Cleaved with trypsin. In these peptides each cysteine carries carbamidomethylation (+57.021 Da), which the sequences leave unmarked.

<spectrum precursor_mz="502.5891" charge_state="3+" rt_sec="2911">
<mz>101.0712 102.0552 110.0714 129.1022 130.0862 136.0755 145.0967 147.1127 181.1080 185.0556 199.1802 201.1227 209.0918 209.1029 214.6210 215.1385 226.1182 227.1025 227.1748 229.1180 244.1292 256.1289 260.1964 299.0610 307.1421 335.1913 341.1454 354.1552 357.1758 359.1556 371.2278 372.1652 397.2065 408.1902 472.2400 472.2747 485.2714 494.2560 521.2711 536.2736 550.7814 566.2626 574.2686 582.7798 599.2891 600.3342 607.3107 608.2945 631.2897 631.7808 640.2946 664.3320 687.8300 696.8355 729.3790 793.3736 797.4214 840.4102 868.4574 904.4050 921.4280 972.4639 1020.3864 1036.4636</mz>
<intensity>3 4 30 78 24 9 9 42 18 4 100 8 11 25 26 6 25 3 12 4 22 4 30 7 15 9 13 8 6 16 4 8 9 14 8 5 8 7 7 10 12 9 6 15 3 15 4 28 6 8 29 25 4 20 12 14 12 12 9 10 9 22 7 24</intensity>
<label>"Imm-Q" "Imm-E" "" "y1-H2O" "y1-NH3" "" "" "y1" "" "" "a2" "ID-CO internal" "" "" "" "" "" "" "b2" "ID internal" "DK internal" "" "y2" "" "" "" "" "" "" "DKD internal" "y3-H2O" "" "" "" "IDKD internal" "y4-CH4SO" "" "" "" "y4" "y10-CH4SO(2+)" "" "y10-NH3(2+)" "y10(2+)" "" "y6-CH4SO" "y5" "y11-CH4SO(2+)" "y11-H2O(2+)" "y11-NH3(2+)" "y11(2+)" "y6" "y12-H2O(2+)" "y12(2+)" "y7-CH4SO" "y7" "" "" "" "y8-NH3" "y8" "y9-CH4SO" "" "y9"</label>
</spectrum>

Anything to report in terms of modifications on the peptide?
Yes: oxidation on M10.

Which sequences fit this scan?
LIDKDQEGAM(+15.99)ELK
Assignment confidence: confident, 99%
Further peaks fit a co-eluting peptide: HAYIITCK/2 at m/z 503.26, with b2 209.1029, y2 307.1421, b3 372.1652, y3 408.1902, y4 521.2711, y6 797.4214, y7 868.4574